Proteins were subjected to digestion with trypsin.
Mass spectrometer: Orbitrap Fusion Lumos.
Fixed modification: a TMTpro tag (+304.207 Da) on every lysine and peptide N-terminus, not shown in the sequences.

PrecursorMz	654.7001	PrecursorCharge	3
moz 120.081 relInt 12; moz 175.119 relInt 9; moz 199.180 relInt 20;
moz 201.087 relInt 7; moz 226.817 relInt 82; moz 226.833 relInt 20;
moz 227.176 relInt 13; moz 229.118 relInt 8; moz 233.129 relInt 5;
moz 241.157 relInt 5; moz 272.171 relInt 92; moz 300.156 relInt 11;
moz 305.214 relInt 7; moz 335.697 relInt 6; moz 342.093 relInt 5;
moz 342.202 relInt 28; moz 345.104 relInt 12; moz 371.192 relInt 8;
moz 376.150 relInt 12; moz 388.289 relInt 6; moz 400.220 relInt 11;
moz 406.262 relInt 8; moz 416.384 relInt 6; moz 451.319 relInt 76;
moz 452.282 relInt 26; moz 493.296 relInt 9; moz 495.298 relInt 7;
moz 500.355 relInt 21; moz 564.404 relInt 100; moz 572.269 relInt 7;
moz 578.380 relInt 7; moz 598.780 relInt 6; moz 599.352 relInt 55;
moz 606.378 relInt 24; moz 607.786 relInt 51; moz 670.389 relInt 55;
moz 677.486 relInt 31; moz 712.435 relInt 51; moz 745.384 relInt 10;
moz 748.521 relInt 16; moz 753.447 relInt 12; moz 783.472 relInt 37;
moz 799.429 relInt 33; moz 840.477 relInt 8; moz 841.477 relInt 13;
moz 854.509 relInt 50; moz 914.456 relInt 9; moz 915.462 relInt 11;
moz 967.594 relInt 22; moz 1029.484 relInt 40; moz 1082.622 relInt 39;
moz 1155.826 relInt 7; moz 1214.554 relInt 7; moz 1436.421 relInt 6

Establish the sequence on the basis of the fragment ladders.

The precursor has m/z 654.7001 and charge 3+, which gives a neutral mass of 1961.078 Da.

Start at 19.018 (water plus a proton) and follow the y series from the C-terminus:
y1 451.319: +432.301 = K(+304.21)
y2 564.404: +113.085 = L/I
y3 677.486: +113.082 = L/I
y4 748.521: +71.035 = A
Delta mass, final y ion to intact peptide (MH+): 1213.56 = residues not identified by this step

b ladder as read from the N-terminus, with a proton (1.007) as the base:
b1 452.282: +451.275 = F with the terminal +304.21
b2 599.352: +147.070 = F
b3 670.389: +71.037 = A
b4 799.429: +129.040 = E
b5 914.456: +115.027 = D
b6 1029.484: +115.028 = D
b8 1214.554: +185.070 = a gap consistent with A + N, or G + Q

These singly charged ions give only part of the sequence: FFAEDD[185.070]ALLK. I and L are not distinguished.

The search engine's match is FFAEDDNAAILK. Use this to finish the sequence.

The gap of 185.070 is NA, calculated 185.080.
Peptide mass: 1961.076 Da (calculated).

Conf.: 0.99
Ion assignments: 451.32 y_1 +K, 564.40 y_2 +L, 677.49 y_3 +I, 748.52 y_4 +A, 452.28 b_1 +F, 599.35 b_2 +F, 670.39 b_3 +A, 799.43 b_4 +E, 914.46 b_5 +D, 1029.48 b_6 +D, 1214.55 b_8 +NA, 345.10 int. DDN, 120.08 imm(F), 305.21 whole tag, 915.46 b_5 isotope